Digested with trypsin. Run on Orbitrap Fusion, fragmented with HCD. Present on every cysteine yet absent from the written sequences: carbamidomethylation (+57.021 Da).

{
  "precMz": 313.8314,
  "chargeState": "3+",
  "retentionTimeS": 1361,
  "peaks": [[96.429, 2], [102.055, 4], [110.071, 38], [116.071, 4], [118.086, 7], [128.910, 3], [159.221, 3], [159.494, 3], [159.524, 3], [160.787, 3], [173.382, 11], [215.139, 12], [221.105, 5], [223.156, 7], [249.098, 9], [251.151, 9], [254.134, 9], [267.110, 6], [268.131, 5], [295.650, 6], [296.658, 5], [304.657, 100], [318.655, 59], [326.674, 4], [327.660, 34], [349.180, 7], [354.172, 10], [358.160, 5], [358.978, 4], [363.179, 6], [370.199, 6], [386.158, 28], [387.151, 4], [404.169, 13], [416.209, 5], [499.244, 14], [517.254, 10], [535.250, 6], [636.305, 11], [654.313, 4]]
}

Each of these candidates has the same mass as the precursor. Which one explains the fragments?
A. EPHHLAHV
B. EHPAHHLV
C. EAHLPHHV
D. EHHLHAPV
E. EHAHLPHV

Option D. Tally of matched b and y ions: 1 for A, 2 for B, 2 for C, 8 for D and 2 for E.

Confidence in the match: 99%
Marked peaks:
- a1, 102.055
- imm H, 110.071
- y1, 118.086
- y2, 215.139
- HL-CO internal, 223.156
- b2-H2O, 249.098
- HL internal, 251.151
- b2, 267.110
- b5-H2O++, 318.655
- b5++, 327.660
- b6-H2O++, 354.172
- b6++, 363.179
- b3-H2O, 386.158
- b3, 404.169
- b4-H2O, 499.244
- b4, 517.254
- b5-H2O, 636.305
- b5, 654.313